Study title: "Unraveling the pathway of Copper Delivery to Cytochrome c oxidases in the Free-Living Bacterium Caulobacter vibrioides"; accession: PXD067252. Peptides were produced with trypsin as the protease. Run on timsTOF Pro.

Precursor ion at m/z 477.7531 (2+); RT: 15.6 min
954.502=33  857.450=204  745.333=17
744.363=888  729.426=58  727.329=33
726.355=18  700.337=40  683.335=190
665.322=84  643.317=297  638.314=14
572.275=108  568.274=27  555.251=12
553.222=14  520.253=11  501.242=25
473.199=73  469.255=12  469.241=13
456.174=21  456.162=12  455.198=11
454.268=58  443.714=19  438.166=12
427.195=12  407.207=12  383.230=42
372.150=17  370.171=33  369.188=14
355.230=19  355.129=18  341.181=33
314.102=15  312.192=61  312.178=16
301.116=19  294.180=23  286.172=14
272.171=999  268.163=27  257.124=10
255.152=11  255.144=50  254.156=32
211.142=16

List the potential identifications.
PITAANDPR, confident

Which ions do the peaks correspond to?
| m/z | ion |
|---|---|
| 272.17 | y2+ |
| 501.24 | y4+ |
| 572.28 | y5+ |
| 643.32 | y6+ |
| 744.36 | y7+ |
| 857.45 | y8+ |
| 211.14 | b2+ |
| 312.19 | b3+ |
| 383.23 | b4+ |
| 454.27 | b5+ |
| 683.34 | b7+ |
| 255.14 | y2-NH3+ |
| 369.19 | y3-H2O+ |
| 370.17 | y3-NH3+ |
| 555.25 | y5-NH3+ |
| 726.36 | y7-H2O+ |
| 727.33 | y7-NH3+ |
| 294.18 | b3-H2O+ |
| 665.32 | b7-H2O+ |
| 469.24 | precursor-NH3++ |
| 954.50 | precursor+ |
| 257.12 | internal-AAN |
| 301.12 | internal-AND |
| 372.15 | internal-AAND |